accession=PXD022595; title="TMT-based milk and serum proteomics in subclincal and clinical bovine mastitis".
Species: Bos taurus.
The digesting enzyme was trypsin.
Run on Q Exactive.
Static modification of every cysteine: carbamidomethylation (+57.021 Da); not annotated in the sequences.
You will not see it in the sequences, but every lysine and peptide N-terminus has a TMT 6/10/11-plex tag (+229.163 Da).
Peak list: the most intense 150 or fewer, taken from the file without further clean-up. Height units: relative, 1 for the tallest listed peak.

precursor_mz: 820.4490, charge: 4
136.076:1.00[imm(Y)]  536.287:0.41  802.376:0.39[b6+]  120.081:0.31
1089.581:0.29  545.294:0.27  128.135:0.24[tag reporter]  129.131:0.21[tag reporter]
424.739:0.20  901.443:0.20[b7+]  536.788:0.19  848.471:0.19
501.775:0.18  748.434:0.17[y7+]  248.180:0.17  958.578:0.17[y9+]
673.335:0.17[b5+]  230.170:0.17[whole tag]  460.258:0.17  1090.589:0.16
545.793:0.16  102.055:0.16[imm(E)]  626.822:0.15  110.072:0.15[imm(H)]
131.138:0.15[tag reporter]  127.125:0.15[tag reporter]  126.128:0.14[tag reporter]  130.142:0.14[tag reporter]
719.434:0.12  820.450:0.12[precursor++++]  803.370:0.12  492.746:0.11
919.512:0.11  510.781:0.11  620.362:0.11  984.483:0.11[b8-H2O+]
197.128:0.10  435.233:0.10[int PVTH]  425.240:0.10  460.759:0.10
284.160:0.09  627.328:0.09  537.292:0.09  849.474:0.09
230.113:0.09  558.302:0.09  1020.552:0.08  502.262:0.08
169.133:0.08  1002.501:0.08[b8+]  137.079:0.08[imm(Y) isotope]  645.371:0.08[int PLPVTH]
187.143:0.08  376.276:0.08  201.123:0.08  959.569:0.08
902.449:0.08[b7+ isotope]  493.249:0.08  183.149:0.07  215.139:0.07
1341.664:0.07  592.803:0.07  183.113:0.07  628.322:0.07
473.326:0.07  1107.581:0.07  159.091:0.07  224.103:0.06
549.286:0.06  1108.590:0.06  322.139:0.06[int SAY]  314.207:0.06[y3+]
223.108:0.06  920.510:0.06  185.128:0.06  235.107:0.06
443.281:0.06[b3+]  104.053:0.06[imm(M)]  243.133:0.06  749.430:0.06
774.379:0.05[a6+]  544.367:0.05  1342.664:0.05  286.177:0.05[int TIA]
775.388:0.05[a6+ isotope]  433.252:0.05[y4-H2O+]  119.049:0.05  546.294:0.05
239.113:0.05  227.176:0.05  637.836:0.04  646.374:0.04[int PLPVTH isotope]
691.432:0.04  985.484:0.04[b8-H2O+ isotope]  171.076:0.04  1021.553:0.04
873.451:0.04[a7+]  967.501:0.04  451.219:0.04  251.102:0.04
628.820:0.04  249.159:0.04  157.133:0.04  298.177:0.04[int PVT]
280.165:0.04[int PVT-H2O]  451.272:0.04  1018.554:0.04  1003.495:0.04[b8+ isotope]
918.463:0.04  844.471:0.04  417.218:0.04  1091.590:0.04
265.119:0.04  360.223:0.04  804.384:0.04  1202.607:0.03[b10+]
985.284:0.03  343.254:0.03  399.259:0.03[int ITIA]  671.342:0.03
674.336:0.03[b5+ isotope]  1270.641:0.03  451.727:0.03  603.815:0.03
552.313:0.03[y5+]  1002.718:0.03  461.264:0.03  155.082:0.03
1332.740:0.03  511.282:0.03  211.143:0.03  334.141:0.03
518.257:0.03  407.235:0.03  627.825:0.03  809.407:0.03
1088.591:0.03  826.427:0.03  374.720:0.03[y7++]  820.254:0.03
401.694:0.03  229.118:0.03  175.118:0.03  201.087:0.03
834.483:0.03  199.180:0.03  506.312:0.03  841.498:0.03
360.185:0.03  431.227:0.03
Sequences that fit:
1. GGVDDEVTLSAYITIALLEMPLPVTHPVV, probability 90%
Mods: only the fixed ones
Monoisotopic mass: 3277.7723 Da
Backbone bonds with an ion: 10 of 28
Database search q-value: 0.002
Species: Bos taurus
Neutral mass: 3277.767 Da
Residues the ladder does not order: G1-V3, L9-S10, A11-M20, P21-L22, P23-V24, T25-H26, P27-V29